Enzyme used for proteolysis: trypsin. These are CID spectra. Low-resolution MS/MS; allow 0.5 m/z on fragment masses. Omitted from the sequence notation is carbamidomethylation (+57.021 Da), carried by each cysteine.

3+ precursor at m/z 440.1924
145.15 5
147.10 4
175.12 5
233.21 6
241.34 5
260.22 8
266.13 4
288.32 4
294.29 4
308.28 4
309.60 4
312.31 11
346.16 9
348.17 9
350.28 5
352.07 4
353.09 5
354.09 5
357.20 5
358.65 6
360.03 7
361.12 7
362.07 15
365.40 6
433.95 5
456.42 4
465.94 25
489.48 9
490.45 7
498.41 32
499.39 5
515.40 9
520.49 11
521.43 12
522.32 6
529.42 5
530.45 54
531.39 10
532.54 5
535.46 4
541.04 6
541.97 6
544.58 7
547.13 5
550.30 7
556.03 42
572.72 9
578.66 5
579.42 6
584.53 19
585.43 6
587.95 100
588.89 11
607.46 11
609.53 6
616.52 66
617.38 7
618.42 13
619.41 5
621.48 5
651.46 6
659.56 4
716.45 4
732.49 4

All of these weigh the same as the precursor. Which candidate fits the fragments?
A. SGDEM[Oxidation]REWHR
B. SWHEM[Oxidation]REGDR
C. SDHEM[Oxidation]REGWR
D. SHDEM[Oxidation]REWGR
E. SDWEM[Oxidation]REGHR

SGDEM[Oxidation]REWHR, candidate A. The matched b and y ions number 11 for A, 5 for B, 8 for C, 8 for D and 6 for E.

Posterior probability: 99%
Annotation: b2 145.15, y1 175.12, b3 260.22, y2 312.31, y6 2+ 465.94, y3 498.41, y3 iso1 499.39, y7-H2O 2+ 521.43, y7 2+ 530.45, b9 2+ 572.72, y8 2+ 587.95, y9-H2O 2+ 607.46, y9 2+ 616.52